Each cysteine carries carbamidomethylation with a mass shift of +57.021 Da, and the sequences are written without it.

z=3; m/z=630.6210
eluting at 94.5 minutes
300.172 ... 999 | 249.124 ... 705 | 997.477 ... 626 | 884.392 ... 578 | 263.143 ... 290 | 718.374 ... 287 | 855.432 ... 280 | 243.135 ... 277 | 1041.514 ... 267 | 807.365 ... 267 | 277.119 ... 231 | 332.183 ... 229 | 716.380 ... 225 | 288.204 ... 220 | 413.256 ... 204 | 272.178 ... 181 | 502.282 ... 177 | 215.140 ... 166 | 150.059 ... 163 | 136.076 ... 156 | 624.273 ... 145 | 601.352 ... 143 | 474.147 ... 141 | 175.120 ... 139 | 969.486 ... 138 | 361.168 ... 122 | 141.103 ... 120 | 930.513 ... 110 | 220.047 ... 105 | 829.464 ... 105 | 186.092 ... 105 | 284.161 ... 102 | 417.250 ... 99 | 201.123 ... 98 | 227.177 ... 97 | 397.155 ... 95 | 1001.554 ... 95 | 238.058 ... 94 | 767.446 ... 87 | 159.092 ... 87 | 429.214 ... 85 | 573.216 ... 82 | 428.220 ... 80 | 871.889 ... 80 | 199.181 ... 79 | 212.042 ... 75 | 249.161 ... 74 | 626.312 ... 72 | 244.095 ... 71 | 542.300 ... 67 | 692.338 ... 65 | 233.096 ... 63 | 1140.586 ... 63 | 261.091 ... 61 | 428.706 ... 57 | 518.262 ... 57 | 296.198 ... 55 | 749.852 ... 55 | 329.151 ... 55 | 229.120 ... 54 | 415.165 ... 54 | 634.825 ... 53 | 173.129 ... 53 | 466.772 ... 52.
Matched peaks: y1 +R (175.120); y2 +I (288.204); y3 +E (417.250); y6 +SVD (718.374); y7 +H (855.432); y7²⁺ (428.220); y8 +W (1041.514); y9 +V (1140.586); y10²⁺ +Q (634.825); y11²⁺ +D (692.338); y12²⁺ +D (749.852); y13²⁺ +D (807.365); y14²⁺ +E (871.889); b2 +FE (277.119); y10-NH3²⁺ (626.312); a2 (249.124); internal DDDQ (474.147); immonium W (159.092)
Leading candidate: FEDDDQVWHSVDEIR
Assignment confidence: high, 99%
Other contenders: none
Mods: none
Elemental formula: C82H116N22O30
Monoisotopic mass: 1888.8228 Da
Precursor error: +9.7 ppm
Bonds covered: 12 of 14
Order not fixed by the main ion series: S10-D12

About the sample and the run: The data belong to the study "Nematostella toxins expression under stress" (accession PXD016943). The biological material was derived from Nematostella vectensis. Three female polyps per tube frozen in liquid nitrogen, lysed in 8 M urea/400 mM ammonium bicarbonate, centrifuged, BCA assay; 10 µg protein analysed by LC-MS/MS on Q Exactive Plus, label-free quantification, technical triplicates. The digesting enzyme was trypsin. Peptides were fragmented with HCD.